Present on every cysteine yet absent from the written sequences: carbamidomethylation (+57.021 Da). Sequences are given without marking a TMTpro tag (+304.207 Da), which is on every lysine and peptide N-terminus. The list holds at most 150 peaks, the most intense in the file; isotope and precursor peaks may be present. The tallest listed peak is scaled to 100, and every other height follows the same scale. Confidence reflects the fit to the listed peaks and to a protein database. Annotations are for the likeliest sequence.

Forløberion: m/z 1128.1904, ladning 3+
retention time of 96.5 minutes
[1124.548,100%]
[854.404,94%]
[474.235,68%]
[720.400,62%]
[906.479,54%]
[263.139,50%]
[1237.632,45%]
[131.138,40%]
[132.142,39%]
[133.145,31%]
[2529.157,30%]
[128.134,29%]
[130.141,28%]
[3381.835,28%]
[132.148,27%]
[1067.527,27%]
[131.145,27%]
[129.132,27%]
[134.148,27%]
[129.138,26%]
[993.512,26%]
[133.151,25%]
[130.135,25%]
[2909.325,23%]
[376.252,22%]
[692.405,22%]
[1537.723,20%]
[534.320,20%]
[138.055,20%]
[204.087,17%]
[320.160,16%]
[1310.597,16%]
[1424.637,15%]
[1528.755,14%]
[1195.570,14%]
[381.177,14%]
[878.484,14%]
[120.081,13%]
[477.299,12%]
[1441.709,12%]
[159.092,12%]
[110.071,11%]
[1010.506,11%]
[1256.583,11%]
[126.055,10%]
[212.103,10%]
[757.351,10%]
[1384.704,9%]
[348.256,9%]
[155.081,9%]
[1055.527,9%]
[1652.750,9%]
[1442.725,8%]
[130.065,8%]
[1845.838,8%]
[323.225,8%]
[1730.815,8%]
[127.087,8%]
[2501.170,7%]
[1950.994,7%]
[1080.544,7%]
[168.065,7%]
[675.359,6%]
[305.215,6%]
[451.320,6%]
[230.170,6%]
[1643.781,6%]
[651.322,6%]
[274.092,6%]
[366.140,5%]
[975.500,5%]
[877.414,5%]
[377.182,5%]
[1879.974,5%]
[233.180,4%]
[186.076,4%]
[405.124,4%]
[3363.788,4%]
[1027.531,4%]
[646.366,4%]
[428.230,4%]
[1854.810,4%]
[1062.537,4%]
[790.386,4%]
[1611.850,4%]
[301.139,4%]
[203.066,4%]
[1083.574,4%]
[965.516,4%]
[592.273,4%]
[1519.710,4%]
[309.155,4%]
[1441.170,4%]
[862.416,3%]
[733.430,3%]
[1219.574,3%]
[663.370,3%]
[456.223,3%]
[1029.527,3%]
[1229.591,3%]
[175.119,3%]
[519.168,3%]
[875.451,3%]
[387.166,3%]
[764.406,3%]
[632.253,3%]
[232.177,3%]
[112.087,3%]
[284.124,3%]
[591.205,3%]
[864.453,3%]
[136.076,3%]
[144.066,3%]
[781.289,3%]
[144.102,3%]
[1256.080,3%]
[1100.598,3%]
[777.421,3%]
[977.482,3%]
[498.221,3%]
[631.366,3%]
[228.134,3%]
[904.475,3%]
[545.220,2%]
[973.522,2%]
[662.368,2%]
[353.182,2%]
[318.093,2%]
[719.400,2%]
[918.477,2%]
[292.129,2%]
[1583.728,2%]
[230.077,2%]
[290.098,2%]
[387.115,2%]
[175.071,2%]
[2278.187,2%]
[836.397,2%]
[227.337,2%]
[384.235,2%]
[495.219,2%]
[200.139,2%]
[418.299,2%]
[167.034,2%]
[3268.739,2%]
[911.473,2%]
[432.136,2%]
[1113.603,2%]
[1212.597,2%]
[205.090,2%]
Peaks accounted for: y2 (263.14), y3 (320.16), y4 (377.18), y5 (474.24), y8 (757.35), y9 (854.40), y10 (1010.51), y11 (1067.53), y12 (1124.55), y13 (1237.63), y14 (1384.70), y15 (1441.71), y16 (1528.76), y17 (1643.78), y18 (1730.82), y19 (1845.84), b1 (376.25), b2 (477.30), b3 (534.32), b4 (720.40), b5 (906.48), b6 (993.51), b7 (1080.54), b8 (1195.57), b9 (1310.60), b10 (1424.64), b11 (1537.72), b12 (1652.75), b14 (1854.81), b21 (2529.16), b25 (2909.33), y9-18 (836.40), b6-18 (975.50), b7-18 (1062.54), b11-18 (1519.71), b21-18^2 (1256.08), a1 (348.26), a4 (692.41), a5 (878.48), a6 (965.52), a21 (2501.17), int(PG-28) (127.09), int(PG) (155.08), int(SS) (175.07), int(NL-28) (200.14), int(SD) (203.07), int(PGG) (212.10), int(NL) (228.13), int(DN) (230.08), int(PGE) (284.12), int(SSD) (290.10), int(SGF) (292.13), int(PGGP) (309.16), int(SDD) (318.09), int(PPGE) (381.18), int(LGGR) (384.24), int(SSDD) (405.12), int(SDDN) (432.14), int(PGEPGG) (495.22), immonium R-17 (112.09), immonium F (120.08), immonium W (159.09), intact tag (305.22), reporter ion (128.13), reporter ion (129.13), reporter ion (129.14), reporter ion (130.14), reporter ion (130.14), reporter ion (131.14), reporter ion (131.15), reporter ion (132.14), reporter ion (132.15), reporter ion (133.15), reporter ion (133.15), reporter ion (134.15)
Suggested sequence: ATGWWSSDDNLDSDSGFLGGRPPGEPGGPF
Probability: 99%
Mods: only the fixed ones
Formula: C144[13C]7H213N37[15N]2O50
Backbone bonds with an ion: 26 of 29
From protein: Disks large-associated protein 3 (Dlgap3, P97838)
Protein positions: 256-285
Measured neutral mass: 3381.549 Da
Order taken from the database: P23-E25, P29-F30

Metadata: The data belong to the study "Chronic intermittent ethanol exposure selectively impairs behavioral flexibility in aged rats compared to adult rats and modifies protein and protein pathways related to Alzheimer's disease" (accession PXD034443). The sample analysed here came from Rattus norvegicus. Conditions of this sample: material: hippocampus; time: aged (70 weeks old at start); tmt mix: ethanol gavage and water gavage rats; fraction: 21. enzyme=trypsin. Spectra from Q Exactive HF.